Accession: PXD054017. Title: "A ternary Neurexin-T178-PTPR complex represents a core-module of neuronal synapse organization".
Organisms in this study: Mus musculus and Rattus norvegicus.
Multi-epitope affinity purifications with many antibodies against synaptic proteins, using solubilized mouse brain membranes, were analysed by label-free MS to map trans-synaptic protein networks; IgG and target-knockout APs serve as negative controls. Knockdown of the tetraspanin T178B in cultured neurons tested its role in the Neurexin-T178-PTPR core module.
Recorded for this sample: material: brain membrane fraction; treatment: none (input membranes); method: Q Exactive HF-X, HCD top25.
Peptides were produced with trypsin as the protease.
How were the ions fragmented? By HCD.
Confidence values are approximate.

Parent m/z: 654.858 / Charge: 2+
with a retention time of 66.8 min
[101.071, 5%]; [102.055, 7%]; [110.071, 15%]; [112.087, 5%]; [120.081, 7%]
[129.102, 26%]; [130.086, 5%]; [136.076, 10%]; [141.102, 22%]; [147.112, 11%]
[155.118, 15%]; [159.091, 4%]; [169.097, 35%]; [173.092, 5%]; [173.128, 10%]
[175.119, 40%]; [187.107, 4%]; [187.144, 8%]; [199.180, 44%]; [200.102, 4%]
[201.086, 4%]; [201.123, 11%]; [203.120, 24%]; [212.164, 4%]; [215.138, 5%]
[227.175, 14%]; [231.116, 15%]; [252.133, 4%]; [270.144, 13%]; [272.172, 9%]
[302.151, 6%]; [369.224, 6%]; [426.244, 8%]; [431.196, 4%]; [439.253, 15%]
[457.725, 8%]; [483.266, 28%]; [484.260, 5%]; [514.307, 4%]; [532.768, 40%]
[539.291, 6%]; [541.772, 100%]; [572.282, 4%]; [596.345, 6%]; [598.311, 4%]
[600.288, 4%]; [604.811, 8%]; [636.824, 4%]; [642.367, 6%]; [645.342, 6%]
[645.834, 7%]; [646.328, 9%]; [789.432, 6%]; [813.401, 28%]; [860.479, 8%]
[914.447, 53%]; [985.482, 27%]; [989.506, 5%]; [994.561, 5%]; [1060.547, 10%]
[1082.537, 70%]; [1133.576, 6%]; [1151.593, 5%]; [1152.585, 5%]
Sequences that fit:
- ILPATC[+57.0215]GLGGPPR 99%
PTMs: carbamidomethylation on C6
Calculated monoisotopic mass: 1307.7020 Da
Matched intensity: 63%
Backbone bonds with an ion: 11 of 12
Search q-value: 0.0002
Precursor neutral mass: 1307.701 Da
Stretches of unproven order: C6-G7
Identified fragments: y11++ at 541.772 | y11 at 1082.537 | y9 at 914.447 | a2 at 199.180 | y11-H2O++ at 532.768 | y1 at 175.119 | int. PA at 169.097 | y5 at 483.266 | y8 at 813.401 | y10 at 985.482 | int. PA-CO at 141.102 | b2 at 227.175 | int. PAT at 270.144 | y2 at 272.172 | y4 at 426.244 | y9++ at 457.725 | y3 at 369.224 | y6 at 596.345 | int. AT at 173.092 | Imm-R-NH3 at 112.087 | y12++ at 598.311 | int. GPP at 252.133